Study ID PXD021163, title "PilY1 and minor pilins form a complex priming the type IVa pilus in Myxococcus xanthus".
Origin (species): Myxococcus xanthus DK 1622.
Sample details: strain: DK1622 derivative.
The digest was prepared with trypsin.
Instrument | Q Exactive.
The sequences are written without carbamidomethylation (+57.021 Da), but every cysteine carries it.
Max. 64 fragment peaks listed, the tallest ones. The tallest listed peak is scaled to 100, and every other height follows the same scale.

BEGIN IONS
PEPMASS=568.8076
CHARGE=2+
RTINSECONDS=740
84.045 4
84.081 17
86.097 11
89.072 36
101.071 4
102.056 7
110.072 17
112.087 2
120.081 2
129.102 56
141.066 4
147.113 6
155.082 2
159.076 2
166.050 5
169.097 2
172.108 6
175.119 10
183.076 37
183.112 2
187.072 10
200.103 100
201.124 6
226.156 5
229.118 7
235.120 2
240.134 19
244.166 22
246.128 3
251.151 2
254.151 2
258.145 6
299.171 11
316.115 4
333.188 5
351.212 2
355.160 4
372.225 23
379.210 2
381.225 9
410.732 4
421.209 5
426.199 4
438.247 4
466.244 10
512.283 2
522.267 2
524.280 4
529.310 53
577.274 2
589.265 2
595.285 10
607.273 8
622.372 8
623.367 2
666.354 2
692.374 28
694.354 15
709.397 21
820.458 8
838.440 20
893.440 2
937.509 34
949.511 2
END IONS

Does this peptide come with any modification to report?
Nope.

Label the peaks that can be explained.
y1 = 147.113 | y2 = 244.166 | y3 = 381.225 | y6 = 622.372 | y7 = 709.397 | y8 = 838.440 | y9 = 937.509 | b2 = 200.103 | b3 = 299.171 | b9 = 893.440 | y1-H2O = 129.102 | y2-H2O = 226.156 | y7-NH3 = 692.374 | y10-H2O 2+ = 524.280 | b2-NH3 = 183.076 | a2 = 172.108 | internal VE-CO = 201.124 | internal VE = 229.118 | internal HP = 235.120 | internal LH = 251.151 | internal GALH = 379.210 | immonium E-H2O = 84.045 | immonium K-NH3 = 84.081 | immonium L/I = 86.097 | immonium Q = 101.071 | immonium E = 102.056 | immonium H = 110.072

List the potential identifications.
AQVESGALHPK (confidence 0.99)
Probably co-isolated: ADEKYPVGTR, 2+, precursor 568.29. Ions: y1 = 175.119 | b2 = 187.072 | b3 = 316.115 | y3 = 333.188 | y5 = 529.310 | b5 = 607.273 | y8 = 949.511